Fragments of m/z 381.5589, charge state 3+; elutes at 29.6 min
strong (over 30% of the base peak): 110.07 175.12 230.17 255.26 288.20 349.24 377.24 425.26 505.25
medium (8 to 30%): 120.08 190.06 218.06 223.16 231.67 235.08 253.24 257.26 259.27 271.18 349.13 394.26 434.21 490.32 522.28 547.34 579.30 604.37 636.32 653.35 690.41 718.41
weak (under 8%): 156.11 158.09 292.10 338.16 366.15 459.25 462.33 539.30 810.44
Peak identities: 175.12 -> y1 +R, 288.20 -> y2 +I, 425.26 -> y3 +H, 539.30 -> y4 +N, 653.35 -> y6 +GG, 377.24 -> b1 +[TMT6plex]-F, 490.32 -> b2 +I, 547.34 -> b3 +G, 604.37 -> b4 +G, 718.41 -> b5 +N, 158.09 -> y1-NH3, 271.18 -> y2-NH3, 522.28 -> y4-NH3, 579.30 -> y5-NH3, 636.32 -> y6-NH3, 349.24 -> a1, 462.33 -> a2, 690.41 -> a5, 366.15 -> GGNH internal, 110.07 -> imm(H), 120.08 -> imm(F), 230.17 -> cleaved tag
Candidate peptides:
  [TMT6plex]-FIGGNHIR - almost certain
Formula: C49[13C]4H84N15[15N]O12; Precursor mass error: -0.9 ppm; Explained intensity: 69%; Cleavages seen: 7 of 7; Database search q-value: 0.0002; Source protein: Uncharacterized protein (KIW84_064889, A0A9D4WDY2); Protein's organism: Pisum sativum; Measured neutral mass: 1141.655 Da; Residues the ladder does not order: none

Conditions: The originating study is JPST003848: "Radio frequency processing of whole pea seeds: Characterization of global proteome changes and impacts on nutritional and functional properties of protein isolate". Biological source: Lathyrus oleraceus subsp. oleraceus. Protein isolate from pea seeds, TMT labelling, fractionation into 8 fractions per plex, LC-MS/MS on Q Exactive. Cleaved with trypsin. MS used: Q Exactive.